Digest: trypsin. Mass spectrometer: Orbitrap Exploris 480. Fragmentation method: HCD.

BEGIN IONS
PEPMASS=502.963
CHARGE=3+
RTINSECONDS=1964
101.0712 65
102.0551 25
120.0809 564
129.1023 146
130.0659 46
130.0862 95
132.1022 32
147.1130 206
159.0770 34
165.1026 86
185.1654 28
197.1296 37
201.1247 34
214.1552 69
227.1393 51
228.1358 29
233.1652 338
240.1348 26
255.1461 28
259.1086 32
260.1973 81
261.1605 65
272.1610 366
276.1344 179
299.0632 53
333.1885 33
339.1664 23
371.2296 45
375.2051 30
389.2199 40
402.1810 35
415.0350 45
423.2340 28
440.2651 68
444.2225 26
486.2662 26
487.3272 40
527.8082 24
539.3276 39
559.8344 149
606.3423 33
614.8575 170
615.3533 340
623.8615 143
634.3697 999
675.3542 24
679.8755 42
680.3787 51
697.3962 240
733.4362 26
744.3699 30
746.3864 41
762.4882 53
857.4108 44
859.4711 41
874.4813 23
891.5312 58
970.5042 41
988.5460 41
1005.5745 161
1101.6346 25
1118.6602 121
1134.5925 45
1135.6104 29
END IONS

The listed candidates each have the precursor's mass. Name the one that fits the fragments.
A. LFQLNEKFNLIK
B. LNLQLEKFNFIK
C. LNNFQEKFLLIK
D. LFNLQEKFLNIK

Answer: A (LFQLNEKFNLIK). Count the b and y ions that match: 13 for A, 5 for B, 5 for C and 9 for D.

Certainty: secure
Peak annotations: 101.0712 imm(Q), 102.0551 imm(E), 120.0809 imm(F), 129.1023 y1-18, 130.0862 y1-17, 147.1130 y1, 228.1358 internal-LN, 233.1652 a2, 260.1973 y2, 261.1605 b2, 276.1344 internal-FQ, 375.2051 internal-FNL, 389.2199 b3, 487.3272 y4, 559.8344 y9^2+, 614.8575 y10-18^2+, 615.3533 y10-17^2+, 623.8615 y10^2+, 697.3962 y11^2+, 762.4882 y6, 891.5312 y7, 988.5460 y8-17, 1005.5745 y8, 1101.6346 y9-17, 1118.6602 y9, 1134.5925 b9